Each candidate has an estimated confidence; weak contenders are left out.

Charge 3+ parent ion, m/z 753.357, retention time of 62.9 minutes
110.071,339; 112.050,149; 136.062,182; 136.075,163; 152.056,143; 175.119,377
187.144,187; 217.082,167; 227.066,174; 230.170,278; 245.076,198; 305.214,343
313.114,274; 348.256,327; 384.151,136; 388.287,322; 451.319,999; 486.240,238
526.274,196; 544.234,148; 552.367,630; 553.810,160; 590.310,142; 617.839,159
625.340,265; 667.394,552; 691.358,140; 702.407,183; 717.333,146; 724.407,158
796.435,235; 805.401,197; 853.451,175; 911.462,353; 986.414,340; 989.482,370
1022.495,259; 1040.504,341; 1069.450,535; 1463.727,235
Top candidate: [TMTpro]-SES[Phospho]TNTTIEDEDTK[TMTpro] - 60% or [TMTpro]-S[Phospho]ESTNTTIEDEDTK[TMTpro] - 25% or [TMTpro]-SEST[Phospho]NTTIEDEDTK[TMTpro] - 10%
The doubt is over which residue is modified.
Protein match: Calcium/calmodulin-dependent protein kinase type II subunit alpha (Camk2a, P11275); Protein's organism: Rattus norvegicus
Peak assignments, taking the likeliest candidate:
305.214 whole tag
451.319 y1
552.367 y2
590.310 b3-H3PO4
667.394 y3
691.358 b4-H3PO4
796.435 y4
805.401 b5-H3PO4
911.462 y5
986.414 b6-H2O
1022.495 y6-H2O
1040.504 y6

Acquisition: The sample comes from Rattus norvegicus. The sample: material: hippocampus; time: aged (70 weeks old at start); extract: phosphopeptide enrichment; tmt mix: ethanol gavage and water gavage rats; fraction: 11. The protein sample was treated with trypsin for digestion. MS instrument: Q Exactive HF.